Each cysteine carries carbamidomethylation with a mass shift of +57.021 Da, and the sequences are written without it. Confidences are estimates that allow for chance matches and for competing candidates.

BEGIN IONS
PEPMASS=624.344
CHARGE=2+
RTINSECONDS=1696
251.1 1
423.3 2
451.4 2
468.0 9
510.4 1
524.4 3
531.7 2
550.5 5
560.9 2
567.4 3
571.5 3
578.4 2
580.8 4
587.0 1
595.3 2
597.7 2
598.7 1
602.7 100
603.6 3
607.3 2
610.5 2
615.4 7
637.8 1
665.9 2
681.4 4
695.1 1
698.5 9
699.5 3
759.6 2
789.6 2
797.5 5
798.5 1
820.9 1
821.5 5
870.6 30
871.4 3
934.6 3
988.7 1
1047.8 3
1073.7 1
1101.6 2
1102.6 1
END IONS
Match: SLLHVMGSYIK
Probability: 0.99
Next best: n/a
Modifications: none
Elemental formula: C57H94N14O15S
Calculated monoisotopic mass: 1246.6744 Da
Explained intensity: 18%
Taxon: Eubacterium limosum
Neutral mass: 1246.673 Da
Stretches of unproven order: S1-L2, H4-V5, S8-I10
Assignments: 468.0 y8(2+), 510.4 y4, 524.4 y9(2+), 567.4 y5, 615.4 p-H2O(2+), 698.5 y6, 699.5 y6 iso1, 934.6 y8, 1047.8 y9, 1101.6 b10, 1102.6 b10 iso1

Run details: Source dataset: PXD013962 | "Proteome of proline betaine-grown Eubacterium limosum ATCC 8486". Sample organism: Eubacterium limosum. The study asks which enzymes let the human gut acetogen Eubacterium limosum demethylate proline betaine to N-methyl proline. Cells grown on defined medium with proline betaine were profiled by proteomics, and the proteomes were compared with lactate-grown cells to find the proline betaine:tetrahydrofolate methyltransferase system. Conditions of this sample: strain: ATCC 8486; material: cells; medium: defined medium with 50 mM proline betaine; treatment: growth substrate proline betaine. The digesting enzyme was trypsin. Spectra from Orbitrap Fusion. The fragment scans are low resolution (about ±0.5 m/z).